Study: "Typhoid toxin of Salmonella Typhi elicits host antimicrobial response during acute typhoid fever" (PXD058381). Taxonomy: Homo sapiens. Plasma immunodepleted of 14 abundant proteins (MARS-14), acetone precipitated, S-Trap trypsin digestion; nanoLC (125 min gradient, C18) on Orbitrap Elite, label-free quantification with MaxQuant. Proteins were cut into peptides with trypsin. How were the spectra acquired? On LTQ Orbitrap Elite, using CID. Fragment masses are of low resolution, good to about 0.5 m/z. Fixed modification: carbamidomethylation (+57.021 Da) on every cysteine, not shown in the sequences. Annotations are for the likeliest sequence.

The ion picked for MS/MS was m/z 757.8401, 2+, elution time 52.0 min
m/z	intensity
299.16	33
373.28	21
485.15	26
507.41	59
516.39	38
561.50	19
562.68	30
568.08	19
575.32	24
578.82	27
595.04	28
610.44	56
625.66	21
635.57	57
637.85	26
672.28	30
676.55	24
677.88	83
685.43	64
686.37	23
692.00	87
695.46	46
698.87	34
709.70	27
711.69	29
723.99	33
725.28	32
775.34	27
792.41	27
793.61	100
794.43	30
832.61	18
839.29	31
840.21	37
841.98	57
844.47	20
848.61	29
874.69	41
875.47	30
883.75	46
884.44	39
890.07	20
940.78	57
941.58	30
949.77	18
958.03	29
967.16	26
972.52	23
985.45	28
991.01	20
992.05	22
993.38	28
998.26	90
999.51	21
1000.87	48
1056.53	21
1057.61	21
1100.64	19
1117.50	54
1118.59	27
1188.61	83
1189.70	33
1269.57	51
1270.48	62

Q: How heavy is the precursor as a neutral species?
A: The value is 1513.666 Da, the product of (m/z − 1.00728) and 2.

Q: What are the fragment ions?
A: 1117.50 y10; 1188.61 y11 +A; 595.04 y11(2+); 676.55 y12(2+) +Y; 672.28 b6; 993.38 b9 +SPH; 578.82 b10(2+) +Y; 1269.57 b11 +I; 692.00 b12(2+) +L; 985.45 y8-18; 299.16 a2; 1118.59 y10 iso1; 1189.70 y11 iso1

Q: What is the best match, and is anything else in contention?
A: YYAGGCSPHYILN (confidence 0.99)

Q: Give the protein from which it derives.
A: Complement component C8 beta chain (C8B, P07358), residues 195 to 207.

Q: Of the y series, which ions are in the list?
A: y10, y11 and y12.

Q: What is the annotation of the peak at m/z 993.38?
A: m/z 993.38 is assigned as b9, that is, the first 9 residues (YYAGGCSPH), charge 1+.